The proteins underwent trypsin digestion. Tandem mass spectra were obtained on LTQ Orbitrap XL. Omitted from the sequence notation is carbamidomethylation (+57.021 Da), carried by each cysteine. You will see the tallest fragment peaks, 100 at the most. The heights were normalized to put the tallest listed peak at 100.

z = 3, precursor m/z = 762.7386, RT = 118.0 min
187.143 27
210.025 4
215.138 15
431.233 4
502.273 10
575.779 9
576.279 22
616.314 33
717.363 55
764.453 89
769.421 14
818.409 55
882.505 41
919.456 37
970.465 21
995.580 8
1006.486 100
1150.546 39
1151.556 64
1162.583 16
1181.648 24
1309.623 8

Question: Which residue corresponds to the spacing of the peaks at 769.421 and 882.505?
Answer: The separation is 113.084, consistent with leucine or isoleucine (L/I) at residue mass 113.084.

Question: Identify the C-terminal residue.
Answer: The residue is arginine (R).

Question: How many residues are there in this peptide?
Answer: Length: 22 residues.

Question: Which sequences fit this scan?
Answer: LKAGDQVGIIEGVSTTTNAQQR
Conf.: 99%
Close rivals: none in contention

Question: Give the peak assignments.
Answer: [(1006.486, "y9"), (717.363, "y6"), (818.409, "y7"), (882.505, "b9"), (919.456, "y8"), (616.314, "y5"), (1181.648, "b12"), (1162.583, "y11"), (769.421, "b8"), (502.273, "y4"), (995.580, "b10"), (431.233, "y3")]

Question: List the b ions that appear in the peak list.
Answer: b8, b9, b10 and b12.

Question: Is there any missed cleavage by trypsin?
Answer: The missed-cleavage count is 1, with no cut after K2.

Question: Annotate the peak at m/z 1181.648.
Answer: Peak m/z 1181.648 -> b12: the first 12 residues (LKAGDQVGIIEG), charge 1+.